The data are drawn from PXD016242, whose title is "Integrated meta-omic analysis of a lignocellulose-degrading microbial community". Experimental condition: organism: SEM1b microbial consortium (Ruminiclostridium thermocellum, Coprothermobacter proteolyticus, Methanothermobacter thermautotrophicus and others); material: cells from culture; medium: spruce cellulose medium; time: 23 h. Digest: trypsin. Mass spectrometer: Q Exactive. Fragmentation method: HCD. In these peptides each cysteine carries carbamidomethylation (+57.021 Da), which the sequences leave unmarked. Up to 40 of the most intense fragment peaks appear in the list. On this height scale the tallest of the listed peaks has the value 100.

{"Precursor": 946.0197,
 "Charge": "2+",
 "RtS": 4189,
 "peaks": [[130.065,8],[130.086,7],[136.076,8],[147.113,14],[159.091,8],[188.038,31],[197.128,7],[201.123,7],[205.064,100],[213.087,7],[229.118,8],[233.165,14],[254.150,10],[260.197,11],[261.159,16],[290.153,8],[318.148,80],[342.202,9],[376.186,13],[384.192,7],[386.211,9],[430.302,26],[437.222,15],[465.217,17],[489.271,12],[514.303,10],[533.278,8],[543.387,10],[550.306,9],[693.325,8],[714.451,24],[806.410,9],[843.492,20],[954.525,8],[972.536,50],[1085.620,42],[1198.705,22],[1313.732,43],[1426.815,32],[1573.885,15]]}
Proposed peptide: GM[+15.9949]LFLDLIQ[+0.9840]EGNLGLIK
Reliability: firm, 99%
Lower-ranked matches: none found
Monoisotopic mass: 1890.0172 Da; Mass error: +4.0 ppm; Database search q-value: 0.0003; Precursor neutral mass: 1890.025 Da; Residues whose order the peaks leave open: G1-M2, G11-N12, G14-L15
Fragment matches:
147.11	y1
260.20	y2
430.30	y4
543.39	y5
714.45	y7
843.49	y8
972.54	y9
1085.62	y10
1198.71	y11
1313.73	y12
1426.82	y13
1573.89	y14
205.06	b2
318.15	b3
465.22	b4
693.33	b6
806.41	b7
130.09	y1-17
954.53	y9-18
254.15	b3-64
514.30	b5-64
290.15	a3
437.22	a4
201.12	internal LD-28
229.12	internal LD
233.17	internal LF-28
261.16	internal LF
342.20	internal LDL
376.19	internal FLD
489.27	internal LFLD